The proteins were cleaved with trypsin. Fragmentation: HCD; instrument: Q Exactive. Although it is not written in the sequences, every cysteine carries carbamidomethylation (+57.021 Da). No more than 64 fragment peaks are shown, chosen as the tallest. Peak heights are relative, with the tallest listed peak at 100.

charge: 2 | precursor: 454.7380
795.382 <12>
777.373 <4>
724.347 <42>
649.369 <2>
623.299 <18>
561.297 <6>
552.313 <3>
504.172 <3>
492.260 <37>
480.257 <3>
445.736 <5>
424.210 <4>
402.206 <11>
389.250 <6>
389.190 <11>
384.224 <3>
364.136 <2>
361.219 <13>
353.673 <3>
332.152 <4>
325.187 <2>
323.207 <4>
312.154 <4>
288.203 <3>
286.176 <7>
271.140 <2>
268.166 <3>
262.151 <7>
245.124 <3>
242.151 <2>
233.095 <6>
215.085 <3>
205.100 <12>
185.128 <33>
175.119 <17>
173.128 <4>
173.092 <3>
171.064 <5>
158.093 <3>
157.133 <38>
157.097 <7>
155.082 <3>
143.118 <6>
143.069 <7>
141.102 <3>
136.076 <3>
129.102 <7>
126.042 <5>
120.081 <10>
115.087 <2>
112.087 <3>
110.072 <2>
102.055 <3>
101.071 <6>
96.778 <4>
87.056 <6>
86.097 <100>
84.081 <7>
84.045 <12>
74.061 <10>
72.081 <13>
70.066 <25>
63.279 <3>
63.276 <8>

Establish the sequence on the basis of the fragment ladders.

The precursor ion at m/z 454.7380 carries charge 2+, so its neutral mass is 907.461 Da.

y series, reading in from the C-terminus, initial value water plus a proton (19.018):
y1 175.119: +156.101 = R
y2 262.151: +87.032 = S
y3 361.219: +99.068 = V
y4 492.260: +131.041 = M
y5 623.299: +131.039 = M
y6 724.347: +101.048 = T
y7 795.382: +71.035 = A
Difference between MH+ and the last y ion: 113.09 = L/I

b ladder as read from the N-terminus, with a proton (1.007) as the base:
b2 185.128: +184.121 = a gap that may be A + L/I (this step gives no order)
b3 286.176: +101.048 = T

For the matched peptide, LATMMVSR, the calculated mass is 907.462 Da. The mass differences alone cannot distinguish L from I.

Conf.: 99%
Fragment matches:
72.08,immonium V
74.06,immonium T
86.10,immonium L/I
112.09,immonium R-NH3
155.08,int. AT-H2O
157.13,a2
158.09,y1-NH3
173.09,int. AT
175.12,y1
185.13,b2
205.10,int. TM-CO
215.09,int. TM-H2O
233.10,int. TM
245.12,y2-NH3
262.15,y2
268.17,b3-H2O
286.18,b3
312.15,y5(2+)
353.67,y6-H2O(2+)
361.22,y3
364.14,int. TMM
389.19,y7-H2O(2+)
445.74,precursor-H2O(2+)
492.26,y4
623.30,y5
724.35,y6
777.37,y7-H2O
795.38,y7